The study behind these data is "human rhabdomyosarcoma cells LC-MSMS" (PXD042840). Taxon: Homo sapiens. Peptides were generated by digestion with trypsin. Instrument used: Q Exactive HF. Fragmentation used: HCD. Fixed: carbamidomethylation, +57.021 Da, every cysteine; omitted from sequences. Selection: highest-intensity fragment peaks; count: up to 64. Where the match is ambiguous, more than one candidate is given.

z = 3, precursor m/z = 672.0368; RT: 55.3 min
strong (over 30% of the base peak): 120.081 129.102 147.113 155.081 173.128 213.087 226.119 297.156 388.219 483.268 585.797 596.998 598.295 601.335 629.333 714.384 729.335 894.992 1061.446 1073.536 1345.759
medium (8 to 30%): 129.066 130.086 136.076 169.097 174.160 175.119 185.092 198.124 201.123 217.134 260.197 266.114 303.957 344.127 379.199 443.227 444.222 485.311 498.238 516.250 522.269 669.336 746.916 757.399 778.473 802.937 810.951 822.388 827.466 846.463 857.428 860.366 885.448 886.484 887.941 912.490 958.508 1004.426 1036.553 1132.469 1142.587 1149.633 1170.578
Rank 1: PGAPAQFPVLEEHRPLQK
How sure: 0.98
Mods: none; Elemental formula: C92H144N26O25; Intensity explained: 40%; Source protein: GDP-fucose protein O-fucosyltransferase 1 (POFUT1, Q9H488); Protein positions: 193-210; Organism: Homo sapiens; Cleavage: one end was not made by the enzyme
Annotation: 120.08 -> Imm-F | 129.10 -> y1-H2O | 130.09 -> y1-NH3 | 147.11 -> y1 | 155.08 -> b2 | 198.12 -> a3 | 226.12 -> b3 | 297.16 -> int(PAQ) | 444.22 -> int(PAQF) | 485.31 -> y4 | 522.27 -> b6 | 597.00 -> y15³⁺ | 669.34 -> b7 | 746.92 -> y12²⁺ | 778.47 -> y6 | 810.95 -> y13²⁺ | 846.46 -> y14²⁺ | 886.48 -> y15-NH3²⁺ | 894.99 -> y15²⁺ | 1036.55 -> y8 | 1149.63 -> y9 | 1345.76 -> y11